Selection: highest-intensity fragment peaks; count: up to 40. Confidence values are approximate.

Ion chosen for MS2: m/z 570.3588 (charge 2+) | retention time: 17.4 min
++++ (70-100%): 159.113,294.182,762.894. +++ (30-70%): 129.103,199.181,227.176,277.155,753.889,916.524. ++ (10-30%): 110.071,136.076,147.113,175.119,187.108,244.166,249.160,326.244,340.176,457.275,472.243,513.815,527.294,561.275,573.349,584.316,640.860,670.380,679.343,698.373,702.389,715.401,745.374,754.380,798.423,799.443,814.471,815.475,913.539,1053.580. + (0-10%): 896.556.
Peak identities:
147.113  y1
244.166  y2
715.401  y6
814.471  y7
913.539  y8
457.275  y8 2+
513.815  y9 2+
227.176  b2
326.244  b3
896.556  b8
129.103  y1-H2O
698.373  y6-NH3
199.181  a2
472.243  internal VKED
First choice: LLVVKEDVPK (prob. 99%)
Chemical formula: C53H94N12O15 | Theoretical neutral mass: 1138.6962 Da | Mass error: +6.0 ppm | Protein: Phosphoadenosine phosphosulfate sulfotransferase putative (MMP0941, Q6LYP7) | Observed mass: 1138.703 Da | Order not fixed by the main ion series: K5-V8

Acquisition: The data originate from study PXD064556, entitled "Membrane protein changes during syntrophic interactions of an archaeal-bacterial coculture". The study covers Nitratidesulfovibrio vulgaris str. Hildenborough and Methanococcus maripaludis S2. Recorded for this sample: treatment: monoculture; material: whole cells; medium: CCMA medium, anaerobic, 37 °C; time: stationary phase. Proteins were proteolysed with trypsin. The mass spectrometer used was Orbitrap Exploris 480, with HCD as the fragmentation method.